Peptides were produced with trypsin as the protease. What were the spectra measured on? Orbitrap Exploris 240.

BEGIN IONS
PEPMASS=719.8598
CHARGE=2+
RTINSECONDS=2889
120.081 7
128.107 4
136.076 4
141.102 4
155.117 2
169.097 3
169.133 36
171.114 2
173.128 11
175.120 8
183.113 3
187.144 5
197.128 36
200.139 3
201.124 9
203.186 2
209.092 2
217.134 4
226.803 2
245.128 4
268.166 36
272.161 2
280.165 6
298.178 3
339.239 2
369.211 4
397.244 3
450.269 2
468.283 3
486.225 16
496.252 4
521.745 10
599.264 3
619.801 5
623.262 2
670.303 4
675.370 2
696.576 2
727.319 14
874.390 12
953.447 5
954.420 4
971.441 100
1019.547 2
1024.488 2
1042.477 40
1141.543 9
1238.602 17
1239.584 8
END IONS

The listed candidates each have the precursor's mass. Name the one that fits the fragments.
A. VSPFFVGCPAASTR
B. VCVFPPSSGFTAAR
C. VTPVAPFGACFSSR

C = VTPVAPFGACFSSR. b and y ion matches: 1 for A, 1 for B and 17 for C.

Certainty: firm
Ion assignments:
120.081 → F immonium
141.102 → AP-CO internal
169.097 → AP internal
169.133 → PV-CO internal
171.114 → VA internal
173.128 → a2
175.120 → y1
183.113 → b2-H2O
197.128 → PV internal
201.124 → b2
245.128 → y2-NH3
268.166 → PVA internal
280.165 → b3-H2O
298.178 → b3
369.211 → TPVA internal
397.244 → b4
450.269 → b5-H2O
468.283 → b5
486.225 → y9^2
496.252 → y4
521.745 → y10^2
599.264 → y5
619.801 → y12^2
623.262 → PFGACF internal
670.303 → y6
727.319 → y7
874.390 → y8
954.420 → y9-NH3
971.441 → y9
1042.477 → y10
1141.543 → y11
1238.602 → y12